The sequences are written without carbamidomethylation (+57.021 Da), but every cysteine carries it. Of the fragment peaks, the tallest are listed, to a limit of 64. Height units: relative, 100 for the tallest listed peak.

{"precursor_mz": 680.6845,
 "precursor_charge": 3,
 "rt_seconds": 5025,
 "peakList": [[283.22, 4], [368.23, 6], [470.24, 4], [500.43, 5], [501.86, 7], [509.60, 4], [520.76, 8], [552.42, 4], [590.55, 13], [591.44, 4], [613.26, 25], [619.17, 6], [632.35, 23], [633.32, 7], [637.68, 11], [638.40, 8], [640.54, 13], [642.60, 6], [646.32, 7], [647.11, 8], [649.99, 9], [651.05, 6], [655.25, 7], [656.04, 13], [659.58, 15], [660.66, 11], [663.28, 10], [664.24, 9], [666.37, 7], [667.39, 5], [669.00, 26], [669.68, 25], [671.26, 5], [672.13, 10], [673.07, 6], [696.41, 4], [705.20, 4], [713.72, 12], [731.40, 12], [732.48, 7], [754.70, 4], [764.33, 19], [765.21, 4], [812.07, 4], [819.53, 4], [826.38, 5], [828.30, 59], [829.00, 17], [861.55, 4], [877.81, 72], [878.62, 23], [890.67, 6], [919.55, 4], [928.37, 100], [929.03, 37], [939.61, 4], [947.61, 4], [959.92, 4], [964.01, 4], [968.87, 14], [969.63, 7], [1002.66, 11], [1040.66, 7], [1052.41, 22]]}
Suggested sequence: NATVQTFVRYEVGEGIEK
Estimated probability: 0.99
Monoisotopic mass: 2039.0324 Da
Precursor error: -0.3 ppm
Intensity explained: 42%
Bond coverage: 10 of 17
Source protein: Elongation factor Ts (tsf, P80700)
Location: 261-278
Neutral mass: 2039.032 Da
Fragment matches: 632.35 (y6); 731.40 (y7 +V); 590.55 (y10²⁺ +RYE); 713.72 (y12²⁺ +FV); 764.33 (y13²⁺ +T); 828.30 (y14²⁺ +Q); 877.81 (y15²⁺ +V); 928.37 (y16²⁺ +T); 861.55 (b8); 826.38 (b15²⁺); 947.61 (b17²⁺ +IE); 368.23 (b4-H2O); 633.32 (y6+i); 732.48 (y7+i)

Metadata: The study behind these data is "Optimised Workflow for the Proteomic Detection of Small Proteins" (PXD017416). In terms of species, the sample is from Bacillus subtilis subsp. subtilis str. 168. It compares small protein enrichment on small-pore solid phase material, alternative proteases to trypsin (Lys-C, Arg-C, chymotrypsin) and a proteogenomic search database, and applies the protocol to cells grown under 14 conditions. Sample details: strain: 168 trp+; material: cells; extract: Lys-C digest; method: LTQ Orbitrap Elite, CID. The digest was prepared with trypsin. These are CID spectra. Fragment masses are of low resolution, good to about 0.5 m/z.